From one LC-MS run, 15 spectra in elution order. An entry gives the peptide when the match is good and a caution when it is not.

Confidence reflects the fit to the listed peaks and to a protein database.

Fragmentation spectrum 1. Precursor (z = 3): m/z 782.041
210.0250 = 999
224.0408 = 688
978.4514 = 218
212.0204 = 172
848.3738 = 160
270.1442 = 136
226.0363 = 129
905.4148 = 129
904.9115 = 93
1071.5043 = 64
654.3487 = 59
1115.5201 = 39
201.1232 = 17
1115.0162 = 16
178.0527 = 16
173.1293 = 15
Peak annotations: 978.4514 is y16²⁺, 848.3738 is y14²⁺, 270.1442 is b3-H2O, 905.4148 is y15²⁺+i, 904.9115 is y15²⁺, 1071.5043 is y18²⁺, 1115.5201 is y19²⁺+i, 201.1232 is b2, 1115.0162 is y19²⁺, 173.1293 is a2
Top hit: LSSVFLSSTNHEEEQPC[Carbamidomethyl]HLK isolated at M+2, very likely, 90%
PTMs: carbamidomethylation on C17; Cleavages seen: 5 of 19; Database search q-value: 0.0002; Species: Pseudomonas putida; Neutral mass: 2343.101 Da (M+2 peak)

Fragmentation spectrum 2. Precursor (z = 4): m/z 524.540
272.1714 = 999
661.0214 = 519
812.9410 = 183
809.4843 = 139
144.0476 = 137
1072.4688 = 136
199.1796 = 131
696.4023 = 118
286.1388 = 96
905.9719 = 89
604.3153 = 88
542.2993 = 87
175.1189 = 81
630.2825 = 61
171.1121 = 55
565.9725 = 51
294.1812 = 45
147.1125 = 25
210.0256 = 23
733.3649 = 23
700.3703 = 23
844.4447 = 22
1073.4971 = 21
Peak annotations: 661.0214 is y17³⁺, 812.9410 is y13²⁺, 286.1388 is internal-GID, 905.9719 is y15²⁺, 604.3153 is y15³⁺, 542.2993 is y13³⁺, 171.1121 is b2, 565.9725 is y14³⁺, 294.1812 is y2, 147.1125 is y1, 700.3703 is y11²⁺, 844.4447 is b15²⁺
Top hit: IGIDAPKDVQVHREEIFK isolated at M+1, near certain, 99%
PTMs: none; Cleavages seen: 9 of 17; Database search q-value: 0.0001; Species: Pseudomonas putida; Neutral mass: 2094.131 Da (M+1 peak)

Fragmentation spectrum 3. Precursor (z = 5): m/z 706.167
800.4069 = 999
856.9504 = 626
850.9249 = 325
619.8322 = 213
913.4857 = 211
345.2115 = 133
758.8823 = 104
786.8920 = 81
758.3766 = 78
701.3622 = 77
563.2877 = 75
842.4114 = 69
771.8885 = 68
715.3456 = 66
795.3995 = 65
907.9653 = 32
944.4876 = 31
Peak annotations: 800.4069 is y15²⁺, 856.9504 is y16²⁺, 850.9249 is b15²⁺, 619.8322 is b11²⁺, 913.4857 is y17²⁺, 345.2115 is y3, 758.8823 is b13²⁺+i, 786.8920 is b14²⁺, 758.3766 is b13²⁺, 701.3622 is b12²⁺, 563.2877 is b10²⁺, 842.4114 is b15-NH3²⁺, 771.8885 is y14²⁺, 715.3456 is y13²⁺
Top hit: GKLFVEHGQEIYNGQIIGLNSRDNDLGVNPTK isolated at M+1, toss-up, 45%; alternatively GKLFIEHGQDIYNGQIIGLNSRDNDLGVNPTK isolated at M+1, toss-up, 45%
Neutral mass: 3525.799 Da (M+1 peak)

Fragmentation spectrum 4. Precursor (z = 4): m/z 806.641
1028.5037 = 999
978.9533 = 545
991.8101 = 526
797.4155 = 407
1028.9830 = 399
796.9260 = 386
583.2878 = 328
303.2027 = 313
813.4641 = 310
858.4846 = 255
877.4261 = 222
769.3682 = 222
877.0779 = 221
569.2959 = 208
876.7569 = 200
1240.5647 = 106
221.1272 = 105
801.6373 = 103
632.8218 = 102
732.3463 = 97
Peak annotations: 1028.5037 is b9, 978.9533 is y17²⁺, 583.2878 is b10²⁺, 303.2027 is y3, 876.7569 is y23³⁺, 221.1272 is a2, 801.6373 is precursor-NH3⁴⁺, 632.8218 is b11²⁺
Top hit: FTDTKGIQHHVTMPSRDALDEDFFEVGK isolated at M+3, long shot, 30%; alternatively FTDTKGIQHHVTMPSRDALEDDFFEVGK isolated at M+3, long shot, 25%; alternatively FTDTKGIQHHVTM[Oxidation]PARDALDEDFFEVGK isolated at M+3, long shot, 10%; alternatively none of these, long shot, 35%
Neutral mass: 3222.535 Da (M+3 peak)

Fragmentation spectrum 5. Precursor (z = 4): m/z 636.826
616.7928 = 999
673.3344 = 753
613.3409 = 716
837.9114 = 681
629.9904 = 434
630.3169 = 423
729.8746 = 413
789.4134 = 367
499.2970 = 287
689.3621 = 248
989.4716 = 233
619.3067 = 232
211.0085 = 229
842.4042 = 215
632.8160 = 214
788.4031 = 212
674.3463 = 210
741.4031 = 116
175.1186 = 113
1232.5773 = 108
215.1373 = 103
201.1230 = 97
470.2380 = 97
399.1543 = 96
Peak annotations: 616.7928 is y10²⁺, 673.3344 is y11²⁺, 613.3409 is b6, 837.9114 is y14²⁺, 729.8746 is y12²⁺, 499.2970 is b5, 989.4716 is y8, 842.4042 is y7, 741.4031 is b7, 175.1186 is y1, 1232.5773 is y10
Top hit: LRGTANQQSELLGWFEDKAHSR isolated at M+1, near certain, 99%
PTMs: none; Cleavages seen: 10 of 21; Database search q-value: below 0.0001; Species: Pseudomonas putida; Neutral mass: 2543.275 Da (M+1 peak)

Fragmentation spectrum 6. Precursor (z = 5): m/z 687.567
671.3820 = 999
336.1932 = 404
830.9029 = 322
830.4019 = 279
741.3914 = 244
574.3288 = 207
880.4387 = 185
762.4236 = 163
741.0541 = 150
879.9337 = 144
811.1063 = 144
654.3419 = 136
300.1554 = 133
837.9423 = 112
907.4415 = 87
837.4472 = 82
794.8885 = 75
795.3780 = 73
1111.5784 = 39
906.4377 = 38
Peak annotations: 671.3820 is y7, 336.1932 is y7²⁺, 741.3914 is b22³⁺+i, 574.3288 is y6, 741.0541 is b22³⁺, 811.1063 is b24³⁺, 654.3419 is b20³⁺
Top hit: TVQAAAAKDAKAEDIVSPGHIFPLMAQPGGTLAR isolated at M+2, toss-up, 55%; alternatively none of these, toss-up, 45%
Neutral mass: 3432.799 Da (M+2 peak)

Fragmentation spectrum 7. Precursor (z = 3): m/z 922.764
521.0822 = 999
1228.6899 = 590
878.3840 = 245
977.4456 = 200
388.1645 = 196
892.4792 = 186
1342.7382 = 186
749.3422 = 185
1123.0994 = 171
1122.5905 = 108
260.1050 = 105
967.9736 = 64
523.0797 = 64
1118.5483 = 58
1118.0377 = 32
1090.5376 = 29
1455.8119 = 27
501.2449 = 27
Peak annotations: 878.3840 is y10, 977.4456 is y11, 749.3422 is y9, 1118.5483 is y22²⁺+i, 1118.0377 is y22²⁺, 1090.5376 is y12
Top hit: LADC[Carbamidomethyl]AGQDPMRAELFLVEGDSAGGSAK isolated at M+1, toss-up, 50%; alternatively LADC[Carbamidomethyl]AGQ[Deamidated]DPMRAELFLVEGDSAGGSAK, long shot, 10%; alternatively none of these, toss-up, 40%
Neutral mass: 2765.270 Da (M+1 peak)

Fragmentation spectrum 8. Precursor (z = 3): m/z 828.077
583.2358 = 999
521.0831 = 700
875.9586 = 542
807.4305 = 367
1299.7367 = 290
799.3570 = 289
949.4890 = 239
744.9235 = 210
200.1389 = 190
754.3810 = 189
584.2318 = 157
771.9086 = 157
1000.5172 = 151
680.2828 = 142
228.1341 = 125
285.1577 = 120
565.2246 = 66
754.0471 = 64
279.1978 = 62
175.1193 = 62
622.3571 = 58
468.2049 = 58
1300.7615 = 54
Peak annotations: 875.9586 is y15²⁺, 807.4305 is y14²⁺, 949.4890 is y16²⁺, 754.3810 is y20³⁺+i, 771.9086 is y13²⁺, 754.0471 is y20³⁺, 279.1978 is y4²⁺, 175.1193 is y1, 622.3571 is y10²⁺
Top hit: GYGGFTFHASPDVTLEEDLIRR isolated at M+2, very likely, 90%
PTMs: none; Cleavages seen: 8 of 21; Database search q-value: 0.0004; Species: Pseudomonas putida; Neutral mass: 2481.209 Da (M+2 peak)

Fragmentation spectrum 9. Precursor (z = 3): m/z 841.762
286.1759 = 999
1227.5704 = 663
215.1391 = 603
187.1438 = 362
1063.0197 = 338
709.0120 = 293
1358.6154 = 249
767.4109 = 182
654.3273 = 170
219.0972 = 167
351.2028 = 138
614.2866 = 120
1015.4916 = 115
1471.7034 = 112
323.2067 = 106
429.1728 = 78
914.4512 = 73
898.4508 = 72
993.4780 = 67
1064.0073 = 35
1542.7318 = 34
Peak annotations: 286.1759 is b3, 1227.5704 is y11, 215.1391 is b2, 187.1438 is a2, 1063.0197 is y20²⁺, 1358.6154 is y12, 351.2028 is internal-PGPV, 614.2866 is y11²⁺, 1015.4916 is y9, 1471.7034 is y13, 914.4512 is y8, 1542.7318 is y14
Top hit: TLALPGPVTMAIMPDTPHASEFAR, toss-up, 45%; alternatively TLALPGPVTMAIMPDTPHATDFAR, toss-up, 45%
Neutral mass: 2522.264 Da

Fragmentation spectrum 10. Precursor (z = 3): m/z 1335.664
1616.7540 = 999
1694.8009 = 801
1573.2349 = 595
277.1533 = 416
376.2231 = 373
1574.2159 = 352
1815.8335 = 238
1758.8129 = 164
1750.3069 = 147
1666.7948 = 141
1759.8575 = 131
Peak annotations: 1616.7540 is y29²⁺, 1694.8009 is y31²⁺, 1573.2349 is y28²⁺, 277.1533 is b2, 376.2231 is b3, 1758.8129 is y32²⁺, 1750.3069 is y32-NH3²⁺
Top hit: YLVLQGVSPAQLELVSYGEERPVATGN[Deamidated]DEQSWAQNR, long shot, 20%; alternatively YLVLQGVSPAQLELVSYGEERPVATGNDEQSWAQN[Deamidated]R, long shot, 20%; alternatively YLVLQGVSPAQLELVSYGEERPVATGNDEQSWAQ[Deamidated]NR, long shot, 5%; alternatively YLVLQGVSPAQ[Deamidated]LELVSYGEERPVATGNDEQSWAQNR, long shot, 5%; alternatively none of these, toss-up, 50%
Neutral mass: 4003.970 Da

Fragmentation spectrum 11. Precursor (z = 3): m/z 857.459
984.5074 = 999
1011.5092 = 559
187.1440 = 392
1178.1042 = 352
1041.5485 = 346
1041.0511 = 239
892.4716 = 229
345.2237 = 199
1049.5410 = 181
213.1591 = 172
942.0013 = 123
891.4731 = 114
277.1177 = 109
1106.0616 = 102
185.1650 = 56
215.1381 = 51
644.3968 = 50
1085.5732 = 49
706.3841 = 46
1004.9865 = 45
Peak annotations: 984.5074 is y17²⁺, 1041.5485 is y18²⁺+i, 1041.0511 is y18²⁺, 213.1591 is b2, 891.4731 is y15²⁺, 185.1650 is a2, 706.3841 is y12²⁺
Top hit: LVFEIGEEQLPEQAALEQLTRR isolated at M+1, toss-up, 60%; alternatively none of these, toss-up, 40%
Neutral mass: 2569.355 Da (M+1 peak)

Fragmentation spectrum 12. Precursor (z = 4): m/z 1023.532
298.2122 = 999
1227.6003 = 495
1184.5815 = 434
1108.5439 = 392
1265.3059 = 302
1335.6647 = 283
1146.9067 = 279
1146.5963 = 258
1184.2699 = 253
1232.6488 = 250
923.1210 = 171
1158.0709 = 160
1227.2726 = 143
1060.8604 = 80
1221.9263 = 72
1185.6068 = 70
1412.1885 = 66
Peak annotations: 298.2122 is b3, 1227.6003 is y33³⁺+i, 1108.5439 is y19²⁺, 1184.2699 is y32³⁺, 1232.6488 is y11, 1158.0709 is y20²⁺, 1227.2726 is y33³⁺, 1412.1885 is y25²⁺
Top hit: ALLLENGSIIKDGPPEQVMDYYNALIAEKENSTVQVK isolated at M+1, toss-up, 50%; alternatively ALLLEN[Deamidated]GSIIKDGPPEQVMDYYNALIAEKENSTVQVK, long shot, 10%; alternatively none of these, toss-up, 40%
Neutral mass: 4090.099 Da (M+1 peak)

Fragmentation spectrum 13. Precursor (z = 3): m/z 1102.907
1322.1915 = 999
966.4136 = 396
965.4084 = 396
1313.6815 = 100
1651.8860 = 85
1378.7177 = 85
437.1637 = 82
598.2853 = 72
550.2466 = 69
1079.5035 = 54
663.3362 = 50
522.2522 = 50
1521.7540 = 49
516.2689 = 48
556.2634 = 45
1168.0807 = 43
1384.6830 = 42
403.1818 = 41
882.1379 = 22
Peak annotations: 1322.1915 is y24²⁺, 1313.6815 is y24-NH3²⁺, 1378.7177 is y25²⁺, 437.1637 is b4, 550.2466 is b5, 663.3362 is b6, 522.2522 is a5, 1521.7540 is y13, 1384.6830 is y12, 403.1818 is internal-SSDL
Top hit: FSSDLLPVIDSLELALAHSSADDEHVKQIR isolated at M+1, toss-up, 60%; alternatively none of these, toss-up, 40%
Neutral mass: 3305.699 Da (M+1 peak)

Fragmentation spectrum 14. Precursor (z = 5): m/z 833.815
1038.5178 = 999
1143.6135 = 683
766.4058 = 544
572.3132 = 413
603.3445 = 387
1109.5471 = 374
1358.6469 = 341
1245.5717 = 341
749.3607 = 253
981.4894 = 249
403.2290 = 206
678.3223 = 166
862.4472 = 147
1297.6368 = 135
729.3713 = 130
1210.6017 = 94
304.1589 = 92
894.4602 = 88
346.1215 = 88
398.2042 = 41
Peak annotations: 1038.5178 is y9, 766.4058 is y6, 603.3445 is y5, 1109.5471 is y10, 981.4894 is y8, 403.2290 is y3, 1297.6368 is y12, 729.3713 is b7, 1210.6017 is y11, 304.1589 is y2, 894.4602 is y7, 346.1215 is internal-SEE, 398.2042 is b4-H2O
Top hit: NISTIAELADQTAEQAQHSALLSEELTSTAGSQYSLVER isolated at M+3, very likely, 85%; alternatively none of these, long shot, 15%
PTMs: none; Cleavages seen: 11 of 38; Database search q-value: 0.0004; Species: Pseudomonas putida; Neutral mass: 4164.039 Da (M+3 peak)

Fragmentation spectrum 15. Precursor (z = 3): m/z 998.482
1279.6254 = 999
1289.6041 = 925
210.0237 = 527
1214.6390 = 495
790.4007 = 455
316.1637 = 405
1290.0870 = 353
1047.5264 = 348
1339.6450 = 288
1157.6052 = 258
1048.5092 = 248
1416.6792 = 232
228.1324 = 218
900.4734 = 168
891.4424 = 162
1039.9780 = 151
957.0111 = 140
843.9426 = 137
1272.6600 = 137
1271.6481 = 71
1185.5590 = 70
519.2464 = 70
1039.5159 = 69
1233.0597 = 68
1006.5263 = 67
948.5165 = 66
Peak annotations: 1279.6254 is y13, 790.4007 is y8, 316.1637 is b3, 1290.0870 is y25²⁺, 1339.6450 is y26²⁺, 1416.6792 is y14, 228.1324 is internal-GVA, 1039.9780 is y20²⁺, 1233.0597 is y24²⁺
Top hit: FPAVNASIDGN[Deamidated]DIVYHGFADVGVAVSSDR, likely, 70%; alternatively FPAVNASIDGNDIVYHGFADVGVAVSSDR isolated at M+1, long shot, 5%; alternatively none of these, long shot, 25%
Neutral mass: 2992.424 Da

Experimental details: Organism of origin: Pseudomonas putida KT2440. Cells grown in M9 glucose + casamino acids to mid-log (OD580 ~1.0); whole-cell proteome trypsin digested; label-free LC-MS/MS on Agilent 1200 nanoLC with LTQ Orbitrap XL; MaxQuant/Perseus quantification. Experimental condition: strain: PaW85 (KT2440 isogenic); material: whole cells; genotype: wild type; medium: M9 glucose + casamino acids; time: mid-log phase. The peptides come from proteins digested with trypsin. Source instrument: LTQ Orbitrap XL.